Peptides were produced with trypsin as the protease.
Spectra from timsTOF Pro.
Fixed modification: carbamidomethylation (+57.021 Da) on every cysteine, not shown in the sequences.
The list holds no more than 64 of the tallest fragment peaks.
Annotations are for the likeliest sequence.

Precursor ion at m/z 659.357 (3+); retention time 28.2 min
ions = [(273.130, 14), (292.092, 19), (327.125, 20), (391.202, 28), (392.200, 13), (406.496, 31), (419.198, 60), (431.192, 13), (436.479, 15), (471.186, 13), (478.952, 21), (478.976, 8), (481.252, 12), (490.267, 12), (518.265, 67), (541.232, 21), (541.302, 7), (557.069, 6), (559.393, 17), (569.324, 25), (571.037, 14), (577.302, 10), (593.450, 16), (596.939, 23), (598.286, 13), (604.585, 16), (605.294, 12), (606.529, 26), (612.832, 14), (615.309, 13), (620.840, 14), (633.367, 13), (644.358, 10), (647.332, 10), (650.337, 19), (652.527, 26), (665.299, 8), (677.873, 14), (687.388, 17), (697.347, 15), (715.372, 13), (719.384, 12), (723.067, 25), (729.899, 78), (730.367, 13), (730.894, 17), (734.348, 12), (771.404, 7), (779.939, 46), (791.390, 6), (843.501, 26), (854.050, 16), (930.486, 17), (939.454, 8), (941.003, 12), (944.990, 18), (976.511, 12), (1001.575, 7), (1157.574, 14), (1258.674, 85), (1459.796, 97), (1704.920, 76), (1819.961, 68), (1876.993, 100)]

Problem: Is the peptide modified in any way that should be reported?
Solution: The answer is no.

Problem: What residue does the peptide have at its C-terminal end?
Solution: Arginine, symbol R.

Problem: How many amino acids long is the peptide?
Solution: 18 residues in total.

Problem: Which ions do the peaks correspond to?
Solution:
b4	419.198
a5	490.267
b5	518.265
int(PISKD)	541.302
a6	577.302
b6	605.294
y11-18^2	620.840
y5	633.367
y12-17^2	677.873
y13^2	729.899
b15-17^2	771.404
y7	843.501
y17-17^2	930.486
y9	1001.575
y11	1258.674
y15	1704.920
y16	1819.961
y17	1876.993

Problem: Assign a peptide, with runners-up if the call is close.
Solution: VGDFVSIQESAPISKDKR, probability 0.99

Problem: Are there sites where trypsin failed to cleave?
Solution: The missed-cleavage count is 2, with no cut after K15 and K17.

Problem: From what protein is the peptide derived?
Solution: Small ribosomal subunit protein uS17 (rpsQ, Q57CR7), residues 53 to 70.